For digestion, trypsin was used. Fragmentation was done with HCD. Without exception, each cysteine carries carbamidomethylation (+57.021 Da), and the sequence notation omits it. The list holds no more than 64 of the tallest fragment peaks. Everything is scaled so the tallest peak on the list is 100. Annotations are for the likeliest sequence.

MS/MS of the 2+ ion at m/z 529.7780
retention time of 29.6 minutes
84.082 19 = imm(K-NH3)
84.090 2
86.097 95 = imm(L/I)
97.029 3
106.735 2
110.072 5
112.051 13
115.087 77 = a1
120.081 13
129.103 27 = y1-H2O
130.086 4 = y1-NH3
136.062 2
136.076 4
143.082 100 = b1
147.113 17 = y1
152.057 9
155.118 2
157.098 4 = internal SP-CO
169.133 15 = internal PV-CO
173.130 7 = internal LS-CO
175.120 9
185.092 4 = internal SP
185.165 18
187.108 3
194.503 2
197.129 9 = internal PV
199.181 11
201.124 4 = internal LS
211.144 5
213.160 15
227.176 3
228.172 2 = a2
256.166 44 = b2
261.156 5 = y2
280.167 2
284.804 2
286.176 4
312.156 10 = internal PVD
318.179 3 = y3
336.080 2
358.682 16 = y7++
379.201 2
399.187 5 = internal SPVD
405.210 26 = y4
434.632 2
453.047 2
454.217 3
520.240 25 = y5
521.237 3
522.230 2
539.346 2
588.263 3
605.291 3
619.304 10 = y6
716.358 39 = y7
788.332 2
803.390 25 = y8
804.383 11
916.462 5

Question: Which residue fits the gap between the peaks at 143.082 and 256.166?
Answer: The observed gap, 113.084, agrees with the residue mass of leucine or isoleucine (L/I), 113.084.

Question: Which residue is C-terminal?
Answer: Lysine, K.

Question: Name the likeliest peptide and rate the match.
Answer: {"(+43.01)-VLSPVDSGNK": 0.99}

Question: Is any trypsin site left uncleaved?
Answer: The peptide contains none.

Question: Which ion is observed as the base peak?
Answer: It is b1 at m/z 143.082: the first residue (V), charge 1+.

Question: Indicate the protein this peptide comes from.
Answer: Spectrin beta chain, erythrocytic (SPTB, P11277), residues 1224 to 1233.

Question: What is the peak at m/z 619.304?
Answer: You are looking at y6 at m/z 619.304, which corresponds to the last 6 residues (VDSGNK), charge 1+.